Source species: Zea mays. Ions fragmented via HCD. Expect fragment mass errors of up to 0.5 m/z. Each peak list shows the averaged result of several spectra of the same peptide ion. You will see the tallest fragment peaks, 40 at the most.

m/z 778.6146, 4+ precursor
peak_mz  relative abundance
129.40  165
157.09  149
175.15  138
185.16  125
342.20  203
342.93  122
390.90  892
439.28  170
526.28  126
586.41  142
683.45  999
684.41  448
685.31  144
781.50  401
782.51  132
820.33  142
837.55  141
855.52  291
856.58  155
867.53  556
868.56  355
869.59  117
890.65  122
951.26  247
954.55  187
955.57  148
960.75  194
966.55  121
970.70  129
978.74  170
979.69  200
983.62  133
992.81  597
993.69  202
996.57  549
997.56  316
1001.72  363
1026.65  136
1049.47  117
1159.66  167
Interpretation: STIHSNSQ[Deamidated]VGTIFHEM[Oxidation]DTIESPPTYFR (prob. 55%); or STIHSN[Deamidated]SQVGTIFHEM[Oxidation]DTIESPPTYFR (prob. 45%)
The doubt is over which residue is modified.
Fragment assignments, assuming the first: 175.15 [y1]; 342.20 [y5++]; 390.90 [y6++]; 439.28 [b4]; 526.28 [b5]; 586.41 [y4]; 683.45 [y5]; 684.41 [y5 M+1]; 820.33 [b15++]; 867.53 [y7]; 868.56 [y7 M+1]; 996.57 [y8]; 997.56 [y8 M+1]; 1049.47 [b19-H2O++]